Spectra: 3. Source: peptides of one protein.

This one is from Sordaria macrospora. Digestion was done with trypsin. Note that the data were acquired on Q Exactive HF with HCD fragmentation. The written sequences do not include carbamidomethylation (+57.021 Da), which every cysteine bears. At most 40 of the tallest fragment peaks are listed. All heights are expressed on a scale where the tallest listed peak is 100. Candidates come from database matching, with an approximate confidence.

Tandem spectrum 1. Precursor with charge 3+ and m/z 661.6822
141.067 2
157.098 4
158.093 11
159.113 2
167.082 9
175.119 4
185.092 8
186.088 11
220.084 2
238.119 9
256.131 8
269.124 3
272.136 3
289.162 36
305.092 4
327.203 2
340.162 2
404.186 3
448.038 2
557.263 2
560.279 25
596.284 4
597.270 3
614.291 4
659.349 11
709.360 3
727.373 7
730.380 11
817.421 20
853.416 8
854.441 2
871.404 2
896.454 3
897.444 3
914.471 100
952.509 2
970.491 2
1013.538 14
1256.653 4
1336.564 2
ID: NATAGAAGIGSVVPSAVGVDNR
ID confidence: firm
Interpreted peaks:
141.067 2 unknown
157.098 4 internal VG
158.093 11 a(2)
159.113 2 unknown
167.082 9 internal PS-H2O
175.119 4 y(1)
185.092 8 internal PS
186.088 11 b(2)
220.084 2 unknown
238.119 9 internal PSA-H2O
256.131 8 internal PSA
269.124 3 b(3)-H2O
272.136 3 y(2)-NH3
289.162 36 y(2)
305.092 4 unknown
327.203 2 internal AVGV
340.162 2 b(4)-H2O
404.186 3 y(3)
448.038 2 unknown
557.263 2 b(7)
560.279 25 y(5)
596.284 4 b(8)-H2O
597.270 3 b(8)-NH3
614.291 4 b(8)
659.349 11 y(6)
709.360 3 b(9)-H2O
727.373 7 b(9)
730.380 11 y(7)
817.421 20 y(8)
853.416 8 b(11)-H2O
854.441 2 unknown
871.404 2 unknown
896.454 3 y(9)-H2O
897.444 3 y(9)-NH3
914.471 100 y(9)
952.509 2 unknown
970.491 2 b(12)
1013.538 14 y(10)
1256.653 4 y(13)
1336.564 2 unknown

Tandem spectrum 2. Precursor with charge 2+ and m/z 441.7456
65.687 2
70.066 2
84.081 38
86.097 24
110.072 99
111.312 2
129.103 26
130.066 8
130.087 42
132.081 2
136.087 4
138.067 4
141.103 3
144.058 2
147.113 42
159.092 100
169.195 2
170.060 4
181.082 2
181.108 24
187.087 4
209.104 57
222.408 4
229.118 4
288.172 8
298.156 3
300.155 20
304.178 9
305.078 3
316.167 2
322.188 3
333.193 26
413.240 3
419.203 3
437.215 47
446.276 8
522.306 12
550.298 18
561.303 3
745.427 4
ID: HALDLWK
ID confidence: firm
Interpreted peaks:
65.687 2 unknown
70.066 2 unknown
84.081 38 imm. K-NH3
86.097 24 imm. L/I
110.072 99 imm. H
111.312 2 unknown
129.103 26 y(1)-H2O
130.066 8 unknown
130.087 42 y(1)-NH3
132.081 2 unknown
136.087 4 unknown
138.067 4 unknown
141.103 3 unknown
144.058 2 unknown
147.113 42 y(1)
159.092 100 imm. W
169.195 2 unknown
170.060 4 unknown
181.082 2 unknown
181.108 24 a(2)
187.087 4 unknown
209.104 57 b(2)
222.408 4 unknown
229.118 4 internal LD
288.172 8 unknown
298.156 3 unknown
300.155 20 internal ALD
304.178 9 b(3)-H2O
305.078 3 unknown
316.167 2 y(2)-NH3
322.188 3 b(3)
333.193 26 y(2)
413.240 3 internal ALDL
419.203 3 b(4)-H2O
437.215 47 b(4)
446.276 8 y(3)
522.306 12 a(5)
550.298 18 b(5)
561.303 3 y(4)
745.427 4 y(6)

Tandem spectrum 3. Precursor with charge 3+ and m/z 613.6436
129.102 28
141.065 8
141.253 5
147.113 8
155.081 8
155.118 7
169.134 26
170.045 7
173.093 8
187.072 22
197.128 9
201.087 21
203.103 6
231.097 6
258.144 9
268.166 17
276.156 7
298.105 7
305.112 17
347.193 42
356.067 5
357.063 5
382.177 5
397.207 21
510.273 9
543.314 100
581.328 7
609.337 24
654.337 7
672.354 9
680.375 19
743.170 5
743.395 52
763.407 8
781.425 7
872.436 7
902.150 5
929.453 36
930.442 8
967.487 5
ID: KYAFVATEGEAEPVAEK
ID confidence: firm
Interpreted peaks:
129.102 28 y(1)-H2O
141.065 8 unknown
141.253 5 unknown
147.113 8 y(1)
155.081 8 internal AT-H2O
155.118 7 unknown
169.134 26 internal PV-CO
170.045 7 unknown
173.093 8 internal AT
187.072 22 internal EG
197.128 9 internal PV
201.087 21 internal EA
203.103 6 internal TE-CO
231.097 6 internal TE
258.144 9 y(2)-H2O
268.166 17 internal PVA
276.156 7 y(2)
298.105 7 unknown
305.112 17 unknown
347.193 42 y(3)
356.067 5 unknown
357.063 5 unknown
382.177 5 internal YAF
397.207 21 internal AEPV
510.273 9 b(4)
543.314 100 y(5)
581.328 7 unknown
609.337 24 b(5)
654.337 7 unknown
672.354 9 y(6)
680.375 19 b(6)
743.170 5 unknown
743.395 52 y(7)
763.407 8 b(7)-H2O
781.425 7 b(7)
872.436 7 y(8)
902.150 5 unknown
929.453 36 y(9)
930.442 8 unknown
967.487 5 b(9)

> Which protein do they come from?
Clustered mitochondria protein homolog (CLU1, A0A8S8ZTN5).

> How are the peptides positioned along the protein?
KYAFVATEGEAEPVAEK (818-834), HALDLWK (1005-1011), NATAGAAGIGSVVPSAVGVDNR (1144-1165).

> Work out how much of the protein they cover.
4% of the sequence (46 out of 1199 residues).